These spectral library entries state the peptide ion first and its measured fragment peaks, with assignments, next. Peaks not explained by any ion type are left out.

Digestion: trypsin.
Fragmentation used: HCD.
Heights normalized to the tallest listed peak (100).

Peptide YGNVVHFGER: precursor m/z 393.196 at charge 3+
<peaks>
pico 110.072 intens. 19 <Imm-H>
pico 120.081 intens. 6 <Imm-F>
pico 136.076 intens. 100 <Imm-Y>
pico 158.093 intens. 3 <y1-17>
pico 159.077 intens. 3 <int. GE-28>
pico 172.072 intens. 21 <int. GN>
pico 175.119 intens. 20 <y1>
pico 187.072 intens. 3 <int. GE>
pico 193.098 intens. 3 <a2>
pico 237.136 intens. 4 <int. VH>
pico 271.140 intens. 10 <int. GNV>
pico 285.135 intens. 3 <int. HF>
pico 323.159 intens. 17 <y5(2+)>
pico 361.184 intens. 7 <y3>
pico 507.763 intens. 3 <y9(2+)>
pico 508.253 intens. 20 <y4>
pico 645.311 intens. 26 <y5>
pico 744.379 intens. 16 <y6>
</peaks>
Chance of being right: 0.99

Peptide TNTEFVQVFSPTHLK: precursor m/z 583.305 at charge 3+
<peaks>
pico 110.072 intens. 32 <Imm-H>
pico 120.081 intens. 100 <Imm-F>
pico 129.103 intens. 32 <y1-18>
pico 130.086 intens. 12 <y1-17>
pico 147.113 intens. 23 <y1>
pico 216.099 intens. 27 <b2>
pico 219.150 intens. 15 <int. FV-28>
pico 228.135 intens. 15 <int. VQ>
pico 231.097 intens. 14 <int. TE>
pico 247.145 intens. 10 <int. FV>
pico 378.167 intens. 13 <int. TEF>
pico 397.258 intens. 14 <y3>
pico 575.242 intens. 11 <b5-18>
pico 593.261 intens. 10 <b5>
pico 595.361 intens. 37 <y5>
pico 682.389 intens. 41 <y6>
pico 829.460 intens. 36 <y7>
pico 928.525 intens. 22 <y8>
pico 1039.557 intens. 10 <y9-17>
</peaks>
Chance of being right: 0.99

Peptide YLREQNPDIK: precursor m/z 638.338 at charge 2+
<peaks>
pico 129.103 intens. 31 <y1-18>
pico 130.086 intens. 25 <y1-17>
pico 136.076 intens. 13 <Imm-Y>
pico 147.113 intens. 40 <y1>
pico 213.087 intens. 22 <int. PD>
pico 249.162 intens. 7 <a2>
pico 260.198 intens. 34 <y2>
pico 402.705 intens. 5 <b6(2+)>
pico 433.256 intens. 3 <b3>
pico 472.279 intens. 7 <y4>
pico 508.747 intens. 7 <b8(2+)>
pico 690.360 intens. 8 <b5>
pico 776.403 intens. 6 <a6>
pico 787.379 intens. 5 <b6-17>
pico 804.402 intens. 37 <b6>
pico 1016.481 intens. 100 <b8>
pico 1129.574 intens. 7 <b9>
</peaks>
Chance of being right: 0.99